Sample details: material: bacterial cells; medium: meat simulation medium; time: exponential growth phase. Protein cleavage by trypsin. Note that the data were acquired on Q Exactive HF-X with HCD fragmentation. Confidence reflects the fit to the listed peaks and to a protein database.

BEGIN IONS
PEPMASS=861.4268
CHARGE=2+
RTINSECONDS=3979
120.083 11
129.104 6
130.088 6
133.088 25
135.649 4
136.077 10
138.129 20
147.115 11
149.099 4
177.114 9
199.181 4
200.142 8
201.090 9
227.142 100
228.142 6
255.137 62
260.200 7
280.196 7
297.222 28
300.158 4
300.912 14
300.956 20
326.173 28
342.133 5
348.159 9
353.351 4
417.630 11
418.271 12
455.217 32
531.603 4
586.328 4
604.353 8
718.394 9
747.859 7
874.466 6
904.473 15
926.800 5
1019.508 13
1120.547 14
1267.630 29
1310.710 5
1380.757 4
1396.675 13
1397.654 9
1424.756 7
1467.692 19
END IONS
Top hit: (+26.02)-DIAEFTDWNWSALK, 85%
Monoisotopic mass: 1720.8097 Da
Precursor mass error: +17.0 ppm
Order not fixed by the main ion series: D1-I2, S11-A12
Matched peaks:
120.083 imm. F
129.104 y1-H2O
130.088 y1-NH3
147.115 y1
201.090 int AE
227.142 a2
255.137 b2
260.200 y2
326.173 b3
348.159 int AEF
418.271 y4
455.217 b4
586.328 y5-H2O
604.353 y5
718.394 y6
904.473 y7
1019.508 y8
1120.547 y9
1267.630 y10
1396.675 y11
1467.692 y12